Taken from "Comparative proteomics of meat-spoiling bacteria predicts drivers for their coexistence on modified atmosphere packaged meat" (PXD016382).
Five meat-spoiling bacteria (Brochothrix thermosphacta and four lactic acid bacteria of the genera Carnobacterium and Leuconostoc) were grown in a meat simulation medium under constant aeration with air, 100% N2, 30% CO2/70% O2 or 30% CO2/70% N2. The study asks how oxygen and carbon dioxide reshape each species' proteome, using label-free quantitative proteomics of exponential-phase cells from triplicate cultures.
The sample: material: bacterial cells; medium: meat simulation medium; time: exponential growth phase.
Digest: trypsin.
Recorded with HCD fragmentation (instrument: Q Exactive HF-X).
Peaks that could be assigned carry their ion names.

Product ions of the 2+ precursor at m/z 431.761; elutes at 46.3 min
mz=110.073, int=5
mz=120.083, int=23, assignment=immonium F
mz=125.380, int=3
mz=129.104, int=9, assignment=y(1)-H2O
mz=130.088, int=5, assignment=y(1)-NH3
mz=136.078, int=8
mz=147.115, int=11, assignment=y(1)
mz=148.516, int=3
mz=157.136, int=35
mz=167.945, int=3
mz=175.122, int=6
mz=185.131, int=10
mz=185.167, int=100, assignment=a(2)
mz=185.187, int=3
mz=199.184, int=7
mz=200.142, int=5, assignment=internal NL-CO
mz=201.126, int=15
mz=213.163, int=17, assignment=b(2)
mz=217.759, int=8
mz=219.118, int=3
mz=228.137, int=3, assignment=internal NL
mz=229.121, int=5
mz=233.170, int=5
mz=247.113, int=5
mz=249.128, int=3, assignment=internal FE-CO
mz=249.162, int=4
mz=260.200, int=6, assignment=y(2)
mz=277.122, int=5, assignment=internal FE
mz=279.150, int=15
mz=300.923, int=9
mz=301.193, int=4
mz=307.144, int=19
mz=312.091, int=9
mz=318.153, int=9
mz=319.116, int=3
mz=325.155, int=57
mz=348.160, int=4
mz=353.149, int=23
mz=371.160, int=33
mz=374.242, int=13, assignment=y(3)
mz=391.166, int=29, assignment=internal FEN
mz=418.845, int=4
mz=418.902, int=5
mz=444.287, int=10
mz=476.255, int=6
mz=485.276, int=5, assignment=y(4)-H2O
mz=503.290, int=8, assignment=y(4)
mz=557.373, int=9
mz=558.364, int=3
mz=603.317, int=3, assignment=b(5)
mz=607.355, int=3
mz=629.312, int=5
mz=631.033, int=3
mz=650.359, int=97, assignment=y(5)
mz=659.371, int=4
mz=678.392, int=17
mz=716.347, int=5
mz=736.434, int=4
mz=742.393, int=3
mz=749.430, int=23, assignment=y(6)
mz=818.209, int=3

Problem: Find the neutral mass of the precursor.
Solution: Result 861.507 Da; calc: (m/z − 1.00728) × 2.

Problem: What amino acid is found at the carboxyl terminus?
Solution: Lysine, i.e. K.

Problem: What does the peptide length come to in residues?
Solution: 7 residues in total.

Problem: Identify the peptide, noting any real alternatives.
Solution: LVFENLK
Confidence: very strong

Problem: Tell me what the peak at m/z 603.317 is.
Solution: m/z 603.317: b(5), the first 5 residues (LVFEN), charge 1+.